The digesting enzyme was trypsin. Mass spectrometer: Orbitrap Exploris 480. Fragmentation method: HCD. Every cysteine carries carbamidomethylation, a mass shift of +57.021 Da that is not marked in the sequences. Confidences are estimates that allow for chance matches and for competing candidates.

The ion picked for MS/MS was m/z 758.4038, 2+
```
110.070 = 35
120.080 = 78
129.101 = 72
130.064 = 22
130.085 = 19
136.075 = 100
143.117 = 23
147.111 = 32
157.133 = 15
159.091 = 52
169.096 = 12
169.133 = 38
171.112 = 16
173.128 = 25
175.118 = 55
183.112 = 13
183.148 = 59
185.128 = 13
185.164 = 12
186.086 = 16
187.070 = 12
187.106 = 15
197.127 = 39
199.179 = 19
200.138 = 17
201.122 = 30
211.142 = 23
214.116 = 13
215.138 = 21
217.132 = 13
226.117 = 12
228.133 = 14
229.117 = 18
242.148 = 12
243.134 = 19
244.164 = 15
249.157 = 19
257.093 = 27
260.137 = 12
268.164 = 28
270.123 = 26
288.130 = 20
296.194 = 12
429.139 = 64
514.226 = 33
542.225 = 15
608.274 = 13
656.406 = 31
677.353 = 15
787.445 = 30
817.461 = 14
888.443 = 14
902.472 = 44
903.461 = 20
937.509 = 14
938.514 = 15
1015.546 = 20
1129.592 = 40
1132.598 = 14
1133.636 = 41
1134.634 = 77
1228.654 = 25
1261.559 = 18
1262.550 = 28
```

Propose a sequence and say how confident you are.
WTVNLDMPALSLR (99%)

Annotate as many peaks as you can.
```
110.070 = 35 ?
120.080 = 78 ?
129.101 = 72 ?
130.064 = 22 ?
130.085 = 19 ?
136.075 = 100 ?
143.117 = 23 ?
147.111 = 32 ?
157.133 = 15 ?
159.091 = 52 imm W
169.096 = 12 ?
169.133 = 38 ?
171.112 = 16 ?
173.128 = 25 ?
175.118 = 55 y1
183.112 = 13 ?
183.148 = 59 ?
185.128 = 13 ?
185.164 = 12 ?
186.086 = 16 ?
187.070 = 12 ?
187.106 = 15 ?
197.127 = 39 ?
199.179 = 19 ?
200.138 = 17 ?
201.122 = 30 ?
211.142 = 23 ?
214.116 = 13 ?
215.138 = 21 ?
217.132 = 13 ?
226.117 = 12 ?
228.133 = 14 ?
229.117 = 18 ?
242.148 = 12 ?
243.134 = 19 ?
244.164 = 15 ?
249.157 = 19 ?
257.093 = 27 ?
260.137 = 12 a2
268.164 = 28 ?
270.123 = 26 b2-H2O
288.130 = 20 b2
296.194 = 12 ?
429.139 = 64 ?
514.226 = 33 ?
542.225 = 15 ?
608.274 = 13 ?
656.406 = 31 y6
677.353 = 15 ?
787.445 = 30 y7
817.461 = 14 ?
888.443 = 14 ?
902.472 = 44 y8
903.461 = 20 ?
937.509 = 14 ?
938.514 = 15 ?
1015.546 = 20 y9
1129.592 = 40 y10
1132.598 = 14 ?
1133.636 = 41 ?
1134.634 = 77 ?
1228.654 = 25 y11
1261.559 = 18 ?
1262.550 = 28 ?
```

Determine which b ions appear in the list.
b2.